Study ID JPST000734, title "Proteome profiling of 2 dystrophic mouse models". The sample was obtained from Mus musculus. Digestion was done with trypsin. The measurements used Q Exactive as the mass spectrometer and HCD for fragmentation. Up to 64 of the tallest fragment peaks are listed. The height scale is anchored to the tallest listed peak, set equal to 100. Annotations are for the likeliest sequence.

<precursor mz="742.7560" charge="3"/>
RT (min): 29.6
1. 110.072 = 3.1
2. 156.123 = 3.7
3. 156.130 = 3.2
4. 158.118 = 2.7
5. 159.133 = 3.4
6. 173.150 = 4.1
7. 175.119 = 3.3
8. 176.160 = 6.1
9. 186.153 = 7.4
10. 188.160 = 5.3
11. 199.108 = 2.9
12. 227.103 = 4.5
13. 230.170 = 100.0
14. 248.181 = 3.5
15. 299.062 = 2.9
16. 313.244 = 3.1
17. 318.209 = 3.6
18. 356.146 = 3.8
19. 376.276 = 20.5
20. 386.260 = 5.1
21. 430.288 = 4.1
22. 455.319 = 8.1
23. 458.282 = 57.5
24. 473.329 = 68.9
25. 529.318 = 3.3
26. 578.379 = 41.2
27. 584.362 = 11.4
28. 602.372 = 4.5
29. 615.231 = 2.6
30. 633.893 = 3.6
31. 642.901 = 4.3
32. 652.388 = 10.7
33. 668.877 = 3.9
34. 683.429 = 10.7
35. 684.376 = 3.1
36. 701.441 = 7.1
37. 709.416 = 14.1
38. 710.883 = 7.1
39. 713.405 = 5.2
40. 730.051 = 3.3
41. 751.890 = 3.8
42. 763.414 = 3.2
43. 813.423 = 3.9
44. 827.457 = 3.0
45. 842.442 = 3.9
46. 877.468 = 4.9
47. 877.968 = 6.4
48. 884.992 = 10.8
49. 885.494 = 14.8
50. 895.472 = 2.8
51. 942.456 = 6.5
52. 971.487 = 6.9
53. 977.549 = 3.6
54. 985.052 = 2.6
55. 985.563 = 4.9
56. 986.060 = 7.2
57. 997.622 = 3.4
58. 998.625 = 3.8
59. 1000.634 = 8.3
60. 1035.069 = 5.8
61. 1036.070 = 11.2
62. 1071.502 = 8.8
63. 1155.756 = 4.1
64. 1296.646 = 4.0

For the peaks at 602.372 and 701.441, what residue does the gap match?
Gap: 99.069 | Match: valine (V) | Residue mass: 99.068

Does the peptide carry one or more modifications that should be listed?
Yep: a TMT 6/10/11-plex tag on the N-terminus, succinylation on K1, a TMT 6/10/11-plex tag on K8 and a TMT 6/10/11-plex tag on K12.

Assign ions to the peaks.
y1+ +K[TMT6plex] 376.28, y2+ +P 473.33, y3+ +E 602.37, y4+ +V 701.44, y6+ +PK[TMT6plex] 1155.76, y6++ 578.38, y7++ +E 642.90, y11++ 884.99, b1+ +[TMT6plex]-K[Succinyl] 458.28, b3+ +PE 684.38, b4+ +E 813.42, b5+ +E 942.46, b6+ +E 1071.50, b8++ +PK[TMT6plex] 763.41, b10++ +VE 877.47, y2-H2O+ 455.32, y3-H2O+ 584.36, y4-H2O+ 683.43, y7-H2O++ 633.89, y10-H2O++ 827.46, a1+ 430.29, int PE-CO 199.11, int PE 227.10, int PEE 356.15, int EEPK[TMT6plex] 713.41, tag ion 230.17, b10++ isotope 877.97, y11++ isotope 885.49

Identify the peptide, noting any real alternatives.
[TMT6plex]-K[Succinyl]PEEEEPK[TMT6plex]VEPK[TMT6plex] (prob. 90%)

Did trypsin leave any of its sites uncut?
No cut occurred after K8, so the count is 1.

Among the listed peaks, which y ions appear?
y1, y2, y3, y4, y6, y7 and y11.

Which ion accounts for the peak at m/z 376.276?
That's y1+ at m/z 376.276, in other words the last residue (K), charge 1+.